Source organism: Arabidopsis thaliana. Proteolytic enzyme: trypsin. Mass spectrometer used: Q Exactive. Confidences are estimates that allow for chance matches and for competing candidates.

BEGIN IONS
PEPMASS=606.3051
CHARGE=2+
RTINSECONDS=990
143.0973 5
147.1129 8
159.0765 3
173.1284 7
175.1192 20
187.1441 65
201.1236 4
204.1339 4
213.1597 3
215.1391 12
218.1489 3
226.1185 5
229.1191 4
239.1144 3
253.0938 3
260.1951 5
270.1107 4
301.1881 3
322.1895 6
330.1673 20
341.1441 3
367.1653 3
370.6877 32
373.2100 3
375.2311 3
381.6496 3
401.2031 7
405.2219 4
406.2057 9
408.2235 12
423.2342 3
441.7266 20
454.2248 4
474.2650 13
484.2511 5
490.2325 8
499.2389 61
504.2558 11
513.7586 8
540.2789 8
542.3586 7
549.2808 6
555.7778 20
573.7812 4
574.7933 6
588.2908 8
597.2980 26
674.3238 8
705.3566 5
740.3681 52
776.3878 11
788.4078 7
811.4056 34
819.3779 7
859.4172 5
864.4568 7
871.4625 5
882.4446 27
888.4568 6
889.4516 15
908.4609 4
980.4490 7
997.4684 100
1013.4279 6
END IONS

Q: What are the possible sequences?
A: TIDAAHEAVER
Confidence: firm, 99%

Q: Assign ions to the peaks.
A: 997.4684 is y9 | 187.1441 is a2 | 499.2389 is y9++ | 740.3681 is y6 | 811.4056 is y7 | 370.6877 is y6++ | 882.4446 is y8 | 597.2980 is precursor-H2O++ | 441.7266 is y8++ | 555.7778 is y10++ | 330.1673 is b3 | 175.1192 is y1 | 474.2650 is y4 | 215.1391 is b2 | 406.2057 is y7++ | 490.2325 is y9-H2O++ | 401.2031 is b4 | 980.4490 is y9-NH3 | 201.1236 is int. ID-CO | 229.1191 is int. ID | 454.2248 is b5-H2O | 373.2100 is a4

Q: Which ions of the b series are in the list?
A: b2, b3 and b4.

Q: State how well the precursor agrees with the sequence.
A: Calculated m/z: 606.3044; error: +1.2 ppm.

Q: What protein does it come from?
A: Nuclear pore complex protein NUP85 (NUP85, Q8RXH2), residues 619 to 629 (shared; other genes: 1).